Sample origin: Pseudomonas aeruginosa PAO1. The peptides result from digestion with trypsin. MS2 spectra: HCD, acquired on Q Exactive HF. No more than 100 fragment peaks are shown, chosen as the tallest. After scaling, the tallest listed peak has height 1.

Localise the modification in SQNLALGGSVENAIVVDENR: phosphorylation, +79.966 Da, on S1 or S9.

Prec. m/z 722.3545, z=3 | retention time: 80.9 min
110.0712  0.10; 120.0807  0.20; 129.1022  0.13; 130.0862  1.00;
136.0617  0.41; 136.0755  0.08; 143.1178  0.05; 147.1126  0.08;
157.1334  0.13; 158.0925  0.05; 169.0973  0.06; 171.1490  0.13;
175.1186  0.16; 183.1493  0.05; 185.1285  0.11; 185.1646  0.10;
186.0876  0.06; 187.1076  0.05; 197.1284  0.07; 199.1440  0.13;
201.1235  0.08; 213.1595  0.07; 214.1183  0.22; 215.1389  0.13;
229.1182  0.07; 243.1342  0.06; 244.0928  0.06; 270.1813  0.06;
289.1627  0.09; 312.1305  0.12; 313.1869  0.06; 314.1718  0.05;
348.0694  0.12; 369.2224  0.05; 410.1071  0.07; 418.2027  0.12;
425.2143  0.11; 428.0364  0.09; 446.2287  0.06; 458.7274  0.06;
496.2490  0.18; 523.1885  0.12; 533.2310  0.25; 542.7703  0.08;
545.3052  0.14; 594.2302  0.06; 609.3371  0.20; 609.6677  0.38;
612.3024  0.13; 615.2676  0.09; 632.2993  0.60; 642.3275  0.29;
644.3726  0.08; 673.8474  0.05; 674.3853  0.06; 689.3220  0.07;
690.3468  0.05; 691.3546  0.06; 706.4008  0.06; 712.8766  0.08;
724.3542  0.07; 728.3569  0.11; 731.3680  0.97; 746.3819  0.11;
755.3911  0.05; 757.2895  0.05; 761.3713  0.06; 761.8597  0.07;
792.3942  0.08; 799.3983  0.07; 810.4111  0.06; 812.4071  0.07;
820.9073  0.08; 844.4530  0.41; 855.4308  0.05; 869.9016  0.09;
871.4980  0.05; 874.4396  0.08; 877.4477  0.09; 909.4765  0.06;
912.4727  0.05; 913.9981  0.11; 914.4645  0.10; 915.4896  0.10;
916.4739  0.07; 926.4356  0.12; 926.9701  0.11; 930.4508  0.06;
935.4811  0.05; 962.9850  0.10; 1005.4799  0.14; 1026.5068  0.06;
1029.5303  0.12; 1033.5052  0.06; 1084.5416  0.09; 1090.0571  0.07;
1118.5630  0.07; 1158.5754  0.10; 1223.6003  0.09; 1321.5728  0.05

Evidence: b3 at 410.1071, b4 at 523.1885 and b5 at 594.2302. Fits S1. Does not fit S9. The modification resides on S1; written in full, S[+79.9663]QNLALGGSVENAIVVDENR.

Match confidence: 99%
Peaks accounted for:
175.1186  y1
289.1627  y2
418.2027  y3
533.2310  y4
632.2993  y5
731.3680  y6
844.4530  y7
915.4896  y8
1029.5303  y9
1158.5754  y10
935.4811  y18++
410.1071  b3
523.1885  b4
594.2302  b5
1321.5728  b13
158.0925  y1-NH3
615.2676  y5-NH3
926.9701  y18-NH3++
312.1305  b3-H3PO4
425.2143  b4-H3PO4
496.2490  b5-H3PO4
609.3371  b6-H3PO4
810.4111  b9-H3PO4
909.4765  b10-H3PO4
1223.6003  b13-H3PO4
314.1718  int VVD